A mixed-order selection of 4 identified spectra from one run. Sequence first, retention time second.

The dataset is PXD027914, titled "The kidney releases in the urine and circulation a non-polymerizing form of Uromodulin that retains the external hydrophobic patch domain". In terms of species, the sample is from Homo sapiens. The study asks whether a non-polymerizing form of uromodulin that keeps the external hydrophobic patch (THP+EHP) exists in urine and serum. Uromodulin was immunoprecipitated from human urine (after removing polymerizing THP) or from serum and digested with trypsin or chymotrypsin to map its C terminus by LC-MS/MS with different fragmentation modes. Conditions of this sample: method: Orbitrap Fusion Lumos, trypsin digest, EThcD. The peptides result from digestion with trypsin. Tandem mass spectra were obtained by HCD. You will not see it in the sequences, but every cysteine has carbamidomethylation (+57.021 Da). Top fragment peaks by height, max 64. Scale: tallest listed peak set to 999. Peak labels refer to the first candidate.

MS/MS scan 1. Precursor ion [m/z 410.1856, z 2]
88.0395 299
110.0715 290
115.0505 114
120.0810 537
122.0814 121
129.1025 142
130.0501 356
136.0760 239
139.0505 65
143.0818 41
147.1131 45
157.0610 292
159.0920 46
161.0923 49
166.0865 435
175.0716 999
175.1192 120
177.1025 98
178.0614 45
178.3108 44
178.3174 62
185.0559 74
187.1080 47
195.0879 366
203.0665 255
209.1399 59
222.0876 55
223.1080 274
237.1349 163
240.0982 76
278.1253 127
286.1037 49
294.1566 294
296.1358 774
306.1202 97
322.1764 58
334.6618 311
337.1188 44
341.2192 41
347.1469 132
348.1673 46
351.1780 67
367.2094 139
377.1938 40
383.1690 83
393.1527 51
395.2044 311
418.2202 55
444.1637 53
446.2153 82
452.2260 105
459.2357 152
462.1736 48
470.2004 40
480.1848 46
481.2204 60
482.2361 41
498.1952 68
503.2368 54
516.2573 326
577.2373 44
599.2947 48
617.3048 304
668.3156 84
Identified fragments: {"88.0395": "a1", "110.0715": "Imm-H", "120.0810": "Imm-F", "166.0865": "y1", "175.0716": "a2", "185.0559": "b2-H2O", "195.0879": "internal GH", "203.0665": "b2", "209.1399": "internal HV-CO", "223.1080": "y2", "237.1349": "internal HV", "278.1253": "internal TGH-H2O", "286.1037": "b3-H2O", "294.1566": "internal GHV", "296.1358": "internal TGH", "322.1764": "y3", "351.1780": "internal GHVG", "383.1690": "internal STGH", "395.2044": "internal TGHV", "459.2357": "y4", "470.2004": "a5", "480.1848": "b5-H2O", "498.1952": "b5", "516.2573": "y5", "599.2947": "y6-H2O", "617.3048": "y6"}
Top hit: DSTGHVGF - 99%
Elution time: 21.4 minutes

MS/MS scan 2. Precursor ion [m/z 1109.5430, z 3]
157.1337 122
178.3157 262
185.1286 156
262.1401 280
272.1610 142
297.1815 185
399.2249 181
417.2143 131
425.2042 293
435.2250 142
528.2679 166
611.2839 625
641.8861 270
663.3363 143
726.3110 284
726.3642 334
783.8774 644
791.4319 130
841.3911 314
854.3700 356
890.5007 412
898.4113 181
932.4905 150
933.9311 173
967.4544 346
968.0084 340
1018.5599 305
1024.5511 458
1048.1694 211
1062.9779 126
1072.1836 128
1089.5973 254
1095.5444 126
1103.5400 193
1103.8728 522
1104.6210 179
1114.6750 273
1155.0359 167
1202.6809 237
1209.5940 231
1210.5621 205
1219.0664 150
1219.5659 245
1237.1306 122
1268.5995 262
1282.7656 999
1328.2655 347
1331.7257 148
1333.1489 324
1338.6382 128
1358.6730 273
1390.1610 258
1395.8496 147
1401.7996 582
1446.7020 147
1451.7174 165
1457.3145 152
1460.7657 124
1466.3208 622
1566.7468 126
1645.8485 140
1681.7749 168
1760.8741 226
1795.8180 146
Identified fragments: {"157.1337": "a2", "185.1286": "b2", "262.1401": "y2", "272.1610": "b3", "417.2143": "b4-H2O", "425.2042": "y3", "435.2250": "b4", "611.2839": "y4", "663.3363": "b6", "726.3110": "y5", "726.3642": "y11^2", "783.8774": "y12^2", "791.4319": "b7", "841.3911": "y13^2", "854.3700": "y6", "890.5007": "b8", "898.4113": "y14^2", "933.9311": "y15^2", "967.4544": "y7", "1018.5599": "b9", "1048.1694": "y26^3", "1062.9779": "y17^2", "1089.5973": "b10", "1095.5444": "y8", "1103.5400": "p-H2O^3", "1103.8728": "p-NH3^3", "1155.0359": "y19^2", "1202.6809": "b11", "1209.5940": "y9", "1210.5621": "y20-NH3^2", "1219.0664": "y20^2", "1219.5659": "y20^2 isotope", "1237.1306": "b22^2", "1268.5995": "y21^2", "1331.7257": "b12", "1338.6382": "y10", "1358.6730": "b24^2", "1390.1610": "y23^2", "1446.7020": "y24^2", "1451.7174": "y11", "1460.7657": "b13", "1566.7468": "y12", "1645.8485": "b15", "1681.7749": "y13", "1760.8741": "b16", "1795.8180": "y14"}
Top hit: LASYLDKVQALEEANN[+0.9840]DLENKIQDWYDK - 99%
Elution time: 134.3 minutes

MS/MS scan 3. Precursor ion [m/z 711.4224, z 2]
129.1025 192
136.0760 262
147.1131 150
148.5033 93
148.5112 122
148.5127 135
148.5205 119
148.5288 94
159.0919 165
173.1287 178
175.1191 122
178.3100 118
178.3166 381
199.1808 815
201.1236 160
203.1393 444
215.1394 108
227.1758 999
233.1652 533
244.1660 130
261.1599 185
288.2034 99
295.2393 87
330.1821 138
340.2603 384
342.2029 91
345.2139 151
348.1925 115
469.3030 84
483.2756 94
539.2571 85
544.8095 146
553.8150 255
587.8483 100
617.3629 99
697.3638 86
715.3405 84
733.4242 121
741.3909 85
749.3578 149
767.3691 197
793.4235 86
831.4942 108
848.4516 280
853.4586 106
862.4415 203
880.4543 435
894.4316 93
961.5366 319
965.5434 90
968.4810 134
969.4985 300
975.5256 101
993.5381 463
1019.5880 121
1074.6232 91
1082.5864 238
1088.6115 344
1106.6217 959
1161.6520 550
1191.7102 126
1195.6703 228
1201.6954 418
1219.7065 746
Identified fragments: {"173.1287": "internal LS-CO", "199.1808": "a2", "201.1236": "internal LS", "203.1393": "y2", "227.1758": "b2", "340.2603": "b3", "342.2029": "internal LLD", "544.8095": "b10-H2O^2", "553.8150": "b10^2", "741.3909": "y7", "969.4985": "y9", "1019.5880": "b9", "1082.5864": "y10", "1088.6115": "b10-H2O", "1106.6217": "b10", "1191.7102": "a11", "1195.6703": "y11", "1201.6954": "b11-H2O", "1219.7065": "b11"}
Top hit: LLLLDLSHNSLLA - 99%
Elution time: 146.1 minutes

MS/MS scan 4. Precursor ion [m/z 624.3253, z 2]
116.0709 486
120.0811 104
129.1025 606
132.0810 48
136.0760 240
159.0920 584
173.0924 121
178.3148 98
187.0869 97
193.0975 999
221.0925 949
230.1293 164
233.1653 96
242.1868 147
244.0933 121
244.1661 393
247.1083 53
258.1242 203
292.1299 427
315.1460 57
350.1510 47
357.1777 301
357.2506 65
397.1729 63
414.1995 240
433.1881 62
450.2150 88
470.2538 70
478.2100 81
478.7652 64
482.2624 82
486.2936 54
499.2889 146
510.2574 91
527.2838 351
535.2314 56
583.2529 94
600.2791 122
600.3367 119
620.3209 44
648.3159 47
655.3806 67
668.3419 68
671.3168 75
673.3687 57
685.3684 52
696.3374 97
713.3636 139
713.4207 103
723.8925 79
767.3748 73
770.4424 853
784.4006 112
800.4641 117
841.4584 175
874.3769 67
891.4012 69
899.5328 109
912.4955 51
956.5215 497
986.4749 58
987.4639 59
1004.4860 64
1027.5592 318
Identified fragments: {"116.0709": "y1", "136.0760": "Imm-Y", "159.0920": "Imm-W", "193.0975": "a2", "221.0925": "b2", "230.1293": "internal AW-CO", "242.1868": "internal LK", "244.0933": "internal NE", "244.1661": "y2", "258.1242": "internal AW", "292.1299": "b3", "315.1460": "internal AWG", "357.1777": "internal LNE", "357.2506": "y3", "414.1995": "internal GLNE", "450.2150": "a4", "470.2538": "y8-NH3^2", "478.2100": "b4", "478.7652": "y8^2", "486.2936": "y4", "535.2314": "b5", "600.3367": "y5", "620.3209": "a6", "648.3159": "b6", "713.4207": "y6", "770.4424": "y7", "874.3769": "b8-NH3", "891.4012": "b8", "956.5215": "y8", "986.4749": "b9-H2O", "987.4639": "b9-NH3", "1004.4860": "b9", "1027.5592": "y9"}
Top hit: GYAWGLNELKP - 99%
Elution time: 95.4 minutes